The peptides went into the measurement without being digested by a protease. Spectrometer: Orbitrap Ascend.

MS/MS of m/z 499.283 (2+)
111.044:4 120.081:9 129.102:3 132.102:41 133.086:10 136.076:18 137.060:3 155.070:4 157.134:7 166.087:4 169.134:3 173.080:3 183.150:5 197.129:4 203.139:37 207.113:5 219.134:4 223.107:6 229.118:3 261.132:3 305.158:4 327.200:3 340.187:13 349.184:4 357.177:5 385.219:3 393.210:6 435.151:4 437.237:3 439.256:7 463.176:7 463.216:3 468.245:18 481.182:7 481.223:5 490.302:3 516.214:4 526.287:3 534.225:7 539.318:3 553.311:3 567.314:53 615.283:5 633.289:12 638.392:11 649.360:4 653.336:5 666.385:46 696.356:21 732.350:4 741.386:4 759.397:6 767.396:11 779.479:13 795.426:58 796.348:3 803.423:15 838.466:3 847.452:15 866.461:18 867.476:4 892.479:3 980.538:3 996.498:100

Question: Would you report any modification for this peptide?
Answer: The answer is no.

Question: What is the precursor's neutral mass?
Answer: Result 996.551 Da; calc: (m/z − 1.00728) × 2.

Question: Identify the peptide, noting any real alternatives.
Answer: VPLEQVEAL (prob. 0.99)

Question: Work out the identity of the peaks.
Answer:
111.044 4 ?
120.081 9 ?
129.102 3 ?
132.102 41 y1
133.086 10 ?
136.076 18 ?
137.060 3 ?
155.070 4 ?
157.134 7 ?
166.087 4 ?
169.134 3 a2
173.080 3 ?
183.150 5 ?
197.129 4 b2
203.139 37 y2
207.113 5 ?
219.134 4 ?
223.107 6 ?
229.118 3 ?
261.132 3 ?
305.158 4 ?
327.200 3 ?
340.187 13 int. PLE
349.184 4 ?
357.177 5 int. EQV
385.219 3 ?
393.210 6 ?
435.151 4 ?
437.237 3 ?
439.256 7 b4
463.176 7 ?
463.216 3 ?
468.245 18 int. PLEQ
481.182 7 ?
481.223 5 ?
490.302 3 ?
516.214 4 ?
526.287 3 ?
534.225 7 ?
539.318 3 a5
553.311 3 ?
567.314 53 b5
615.283 5 ?
633.289 12 ?
638.392 11 a6
649.360 4 b6-17
653.336 5 ?
666.385 46 b6
696.356 21 int. PLEQVE
732.350 4 ?
741.386 4 ?
759.397 6 ?
767.396 11 ?
779.479 13 ?
795.426 58 b7
796.348 3 ?
803.423 15 ?
838.466 3 a8
847.452 15 ?
866.461 18 b8
867.476 4 ?
892.479 3 ?
980.538 3 ?
996.498 100 ?

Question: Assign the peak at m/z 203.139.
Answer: The ion observed at m/z 203.139 is y2. It represents the last 2 residues (AL), charge 1+.

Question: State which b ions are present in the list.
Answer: b2, b4, b5, b6, b7 and b8.

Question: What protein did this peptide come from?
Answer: Uveal autoantigen with coiled-coil domains and ankyrin repeats (UACA, Q9BZF9), residues 1112 to 1120.

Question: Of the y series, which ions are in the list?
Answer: y1 and y2.